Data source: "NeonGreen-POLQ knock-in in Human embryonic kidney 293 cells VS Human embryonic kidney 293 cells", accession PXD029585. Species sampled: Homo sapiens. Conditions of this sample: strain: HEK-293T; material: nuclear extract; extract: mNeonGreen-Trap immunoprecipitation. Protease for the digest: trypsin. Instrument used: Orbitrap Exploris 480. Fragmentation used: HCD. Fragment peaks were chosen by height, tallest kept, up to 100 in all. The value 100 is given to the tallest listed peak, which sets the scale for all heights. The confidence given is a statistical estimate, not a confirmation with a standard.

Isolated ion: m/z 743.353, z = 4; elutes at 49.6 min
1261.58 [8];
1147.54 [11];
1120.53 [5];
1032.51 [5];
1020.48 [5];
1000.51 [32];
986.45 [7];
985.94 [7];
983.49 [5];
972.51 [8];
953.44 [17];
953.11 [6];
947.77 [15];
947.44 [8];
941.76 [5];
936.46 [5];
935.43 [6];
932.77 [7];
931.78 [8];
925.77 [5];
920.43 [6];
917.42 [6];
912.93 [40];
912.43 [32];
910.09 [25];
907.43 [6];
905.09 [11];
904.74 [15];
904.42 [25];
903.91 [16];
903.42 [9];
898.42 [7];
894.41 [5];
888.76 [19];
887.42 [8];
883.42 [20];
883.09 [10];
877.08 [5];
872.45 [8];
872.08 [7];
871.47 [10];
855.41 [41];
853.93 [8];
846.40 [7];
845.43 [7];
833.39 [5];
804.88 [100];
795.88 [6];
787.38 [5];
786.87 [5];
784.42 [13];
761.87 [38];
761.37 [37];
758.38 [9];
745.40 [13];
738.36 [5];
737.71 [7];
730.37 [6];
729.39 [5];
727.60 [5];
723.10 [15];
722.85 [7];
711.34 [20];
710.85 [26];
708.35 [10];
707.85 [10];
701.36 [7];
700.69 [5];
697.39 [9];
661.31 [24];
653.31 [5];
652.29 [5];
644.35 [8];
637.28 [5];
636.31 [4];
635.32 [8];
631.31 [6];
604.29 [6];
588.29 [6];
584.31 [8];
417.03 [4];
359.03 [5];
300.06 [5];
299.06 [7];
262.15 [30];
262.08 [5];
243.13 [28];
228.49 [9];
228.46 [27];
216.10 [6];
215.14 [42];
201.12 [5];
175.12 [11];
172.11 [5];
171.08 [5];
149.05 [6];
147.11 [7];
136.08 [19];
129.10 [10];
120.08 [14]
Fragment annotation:
y1 175.12
int LS 201.12
a2 215.14
int NT 216.10
b2 243.13
int M(+15.99)N 262.08
y2 262.15
b5 584.31
y10^2 604.29
b11^2 631.31
y5 635.32
y11^2 661.31
b6 697.39
y12^2 710.85
y13^2 761.37
y13^2 iso1 761.87
b7 784.42
y14-H2O^2 795.88
y14^2 804.88
y15-H2O^2 846.40
y15^2 855.41
b8 871.47
y23^3 872.08
y16-H2O^2 903.42
y16-NH3^2 903.91
y24^3 910.09
y16^2 912.43
y16^2 iso1 912.93
b17-NH3^2 917.42
b25^3 932.77
y25^3 953.11
y25^3 iso1 953.44
a9 972.51
b9-NH3 983.49
y17^2 985.94
b9 1000.51
y9 1120.53
b10 1147.54
b11 1261.58
Top candidate: LENARLSSEM(+15.99)NTSTVNSAREELMESR
Match probability: 0.99
Mods: oxidation on M10 | Elemental formula: C117H200N38O48S2 | Theoretical neutral mass: 2969.3819 Da | Matched intensity: 57% | Bonds covered: 19 of 25 | Species: Homo sapiens | Order not shown by the fragments: A4-R5, A18-E21, L22-E24